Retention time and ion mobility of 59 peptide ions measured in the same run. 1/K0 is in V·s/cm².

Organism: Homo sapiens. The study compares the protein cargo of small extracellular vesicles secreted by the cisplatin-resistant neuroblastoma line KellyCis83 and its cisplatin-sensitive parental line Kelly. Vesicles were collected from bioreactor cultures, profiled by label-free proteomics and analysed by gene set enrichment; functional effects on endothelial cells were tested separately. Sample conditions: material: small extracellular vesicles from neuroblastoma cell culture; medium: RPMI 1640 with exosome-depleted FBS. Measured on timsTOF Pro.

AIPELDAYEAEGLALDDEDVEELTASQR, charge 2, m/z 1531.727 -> 1/K0 1.399, RT 52.8 min
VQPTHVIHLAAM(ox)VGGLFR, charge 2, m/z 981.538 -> 1/K0 1.307, RT 38.0 min
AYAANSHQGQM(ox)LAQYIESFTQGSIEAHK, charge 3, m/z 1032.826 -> 1/K0 1.234, RT 42.9 min
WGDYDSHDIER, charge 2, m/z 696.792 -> 1/K0 0.975, RT 18.5 min
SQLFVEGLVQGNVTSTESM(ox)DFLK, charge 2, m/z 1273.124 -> 1/K0 1.337, RT 49.0 min
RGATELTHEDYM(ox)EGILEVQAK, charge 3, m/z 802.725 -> 1/K0 0.953, RT 26.5 min
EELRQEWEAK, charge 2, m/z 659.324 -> 1/K0 0.952, RT 15.3 min
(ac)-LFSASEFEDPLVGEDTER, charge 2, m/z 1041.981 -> 1/K0 1.163, RT 55.0 min
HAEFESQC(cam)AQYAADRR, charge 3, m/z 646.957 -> 1/K0 0.903, RT 12.6 min
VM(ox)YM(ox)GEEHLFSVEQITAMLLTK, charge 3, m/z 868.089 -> 1/K0 0.972, RT 56.2 min
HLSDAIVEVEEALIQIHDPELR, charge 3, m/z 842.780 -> 1/K0 1.092, RT 56.3 min
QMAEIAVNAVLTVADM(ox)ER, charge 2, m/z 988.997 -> 1/K0 1.251, RT 50.1 min
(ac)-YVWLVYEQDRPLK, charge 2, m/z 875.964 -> 1/K0 1.144, RT 47.4 min
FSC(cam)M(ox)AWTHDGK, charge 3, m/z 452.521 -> 1/K0 0.749, RT 15.2 min
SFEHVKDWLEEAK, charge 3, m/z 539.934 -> 1/K0 0.830, RT 30.2 min
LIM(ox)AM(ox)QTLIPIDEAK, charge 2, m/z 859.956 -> 1/K0 1.097, RT 36.6 min
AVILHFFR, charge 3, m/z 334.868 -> 1/K0 0.737, RT 32.3 min
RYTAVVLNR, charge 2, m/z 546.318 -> 1/K0 0.898, RT 14.6 min
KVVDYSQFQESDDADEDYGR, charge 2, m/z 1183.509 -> 1/K0 1.191, RT 24.1 min
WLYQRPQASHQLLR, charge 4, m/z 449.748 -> 1/K0 0.820, RT 21.9 min
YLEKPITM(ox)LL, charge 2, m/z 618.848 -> 1/K0 0.950, RT 39.5 min
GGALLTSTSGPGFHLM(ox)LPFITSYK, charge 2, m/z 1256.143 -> 1/K0 1.375, RT 52.6 min
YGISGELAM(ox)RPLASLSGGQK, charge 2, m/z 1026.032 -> 1/K0 1.246, RT 32.6 min
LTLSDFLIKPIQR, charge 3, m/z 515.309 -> 1/K0 0.829, RT 46.2 min
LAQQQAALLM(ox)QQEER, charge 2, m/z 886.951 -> 1/K0 1.089, RT 22.3 min
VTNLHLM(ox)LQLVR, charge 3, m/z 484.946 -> 1/K0 0.811, RT 33.6 min
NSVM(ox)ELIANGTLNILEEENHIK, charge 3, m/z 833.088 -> 1/K0 1.044, RT 50.5 min
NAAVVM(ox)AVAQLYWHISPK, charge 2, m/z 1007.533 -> 1/K0 1.297, RT 49.0 min
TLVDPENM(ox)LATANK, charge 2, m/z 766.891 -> 1/K0 1.023, RT 26.1 min
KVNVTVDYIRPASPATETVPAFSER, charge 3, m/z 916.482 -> 1/K0 0.965, RT 32.9 min
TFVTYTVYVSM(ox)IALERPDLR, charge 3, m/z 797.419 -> 1/K0 1.034, RT 50.0 min
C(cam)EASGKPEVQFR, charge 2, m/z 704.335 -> 1/K0 0.974, RT 13.6 min
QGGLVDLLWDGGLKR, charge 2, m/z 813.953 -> 1/K0 1.106, RT 45.5 min
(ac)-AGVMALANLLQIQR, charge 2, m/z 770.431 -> 1/K0 1.055, RT 47.3 min
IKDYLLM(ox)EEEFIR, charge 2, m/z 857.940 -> 1/K0 1.133, RT 37.9 min
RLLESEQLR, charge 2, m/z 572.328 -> 1/K0 0.913, RT 15.5 min
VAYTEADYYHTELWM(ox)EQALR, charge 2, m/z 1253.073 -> 1/K0 1.326, RT 36.9 min
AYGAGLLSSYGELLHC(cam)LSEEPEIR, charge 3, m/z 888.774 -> 1/K0 1.120, RT 55.0 min
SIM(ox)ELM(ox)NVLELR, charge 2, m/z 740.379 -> 1/K0 1.026, RT 43.2 min
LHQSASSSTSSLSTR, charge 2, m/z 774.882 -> 1/K0 1.044, RT 9.6 min
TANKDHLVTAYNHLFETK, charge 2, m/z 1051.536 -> 1/K0 1.194, RT 24.2 min
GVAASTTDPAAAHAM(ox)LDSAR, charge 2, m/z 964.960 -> 1/K0 1.179, RT 17.8 min
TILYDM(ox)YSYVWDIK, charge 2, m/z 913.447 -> 1/K0 1.133, RT 47.5 min
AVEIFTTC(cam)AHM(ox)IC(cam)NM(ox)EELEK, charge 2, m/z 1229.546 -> 1/K0 1.300, RT 30.9 min
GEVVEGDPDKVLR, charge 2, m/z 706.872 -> 1/K0 1.008, RT 20.1 min
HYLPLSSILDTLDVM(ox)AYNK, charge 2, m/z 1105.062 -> 1/K0 1.261, RT 53.0 min
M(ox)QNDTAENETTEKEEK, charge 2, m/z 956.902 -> 1/K0 1.089, RT 7.7 min
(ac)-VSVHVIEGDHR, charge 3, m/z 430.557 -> 1/K0 0.748, RT 16.6 min
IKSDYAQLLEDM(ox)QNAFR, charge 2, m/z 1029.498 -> 1/K0 1.167, RT 35.0 min
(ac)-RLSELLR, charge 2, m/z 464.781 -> 1/K0 0.845, RT 28.3 min
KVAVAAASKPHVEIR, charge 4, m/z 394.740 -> 1/K0 0.776, RT 11.9 min
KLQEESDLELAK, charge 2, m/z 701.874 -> 1/K0 1.040, RT 18.8 min
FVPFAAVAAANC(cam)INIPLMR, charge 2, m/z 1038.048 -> 1/K0 1.326, RT 56.4 min
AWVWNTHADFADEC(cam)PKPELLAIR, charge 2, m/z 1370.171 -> 1/K0 1.354, RT 43.0 min
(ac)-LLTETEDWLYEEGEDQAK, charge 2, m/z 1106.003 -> 1/K0 1.317, RT 51.9 min
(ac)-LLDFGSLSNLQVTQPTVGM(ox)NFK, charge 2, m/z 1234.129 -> 1/K0 1.292, RT 57.5 min
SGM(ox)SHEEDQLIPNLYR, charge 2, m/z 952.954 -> 1/K0 1.135, RT 30.6 min
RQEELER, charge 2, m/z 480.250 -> 1/K0 0.820, RT 8.7 min
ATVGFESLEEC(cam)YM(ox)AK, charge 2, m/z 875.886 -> 1/K0 1.108, RT 34.4 min